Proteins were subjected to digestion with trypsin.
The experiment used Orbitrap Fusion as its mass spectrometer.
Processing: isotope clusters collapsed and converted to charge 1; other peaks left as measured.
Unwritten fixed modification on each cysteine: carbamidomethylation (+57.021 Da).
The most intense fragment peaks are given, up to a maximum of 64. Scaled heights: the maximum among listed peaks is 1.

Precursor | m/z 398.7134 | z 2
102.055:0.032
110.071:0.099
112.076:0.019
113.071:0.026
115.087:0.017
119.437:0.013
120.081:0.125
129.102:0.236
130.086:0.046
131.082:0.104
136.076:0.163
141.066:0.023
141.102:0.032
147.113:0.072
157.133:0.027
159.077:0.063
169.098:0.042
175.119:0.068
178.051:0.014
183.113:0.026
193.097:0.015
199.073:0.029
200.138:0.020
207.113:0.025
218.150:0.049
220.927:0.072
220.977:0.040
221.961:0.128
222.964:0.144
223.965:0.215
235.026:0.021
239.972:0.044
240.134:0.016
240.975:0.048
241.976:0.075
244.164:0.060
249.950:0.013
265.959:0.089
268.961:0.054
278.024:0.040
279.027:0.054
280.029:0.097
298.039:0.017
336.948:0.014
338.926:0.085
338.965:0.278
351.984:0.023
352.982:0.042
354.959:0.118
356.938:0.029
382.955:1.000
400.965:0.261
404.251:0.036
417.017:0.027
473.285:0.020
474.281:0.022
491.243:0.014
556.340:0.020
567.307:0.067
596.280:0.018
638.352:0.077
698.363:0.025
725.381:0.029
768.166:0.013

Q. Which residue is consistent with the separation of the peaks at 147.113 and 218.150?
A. The gap comes to 71.037. The residue that fits is alanine (A), residue mass 71.037.

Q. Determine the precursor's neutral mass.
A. In daltons, 795.412, from (m/z − 1.00728) × 2.

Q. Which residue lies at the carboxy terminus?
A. It is lysine (K).

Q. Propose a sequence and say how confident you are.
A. ASAYSVAK
Assignment confidence: almost certain, 99%

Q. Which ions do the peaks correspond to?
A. 129.102 (y1-H2O) | 130.086 (y1-NH3) | 131.082 (a2) | 136.076 (immonium Y) | 141.066 (b2-H2O) | 147.113 (y1) | 159.077 (b2) | 200.138 (y2-H2O) | 218.150 (y2) | 404.251 (y4) | 638.352 (y6) | 725.381 (y7)

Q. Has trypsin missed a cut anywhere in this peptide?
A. None were missed.

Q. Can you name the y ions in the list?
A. y1, y2, y4, y6 and y7.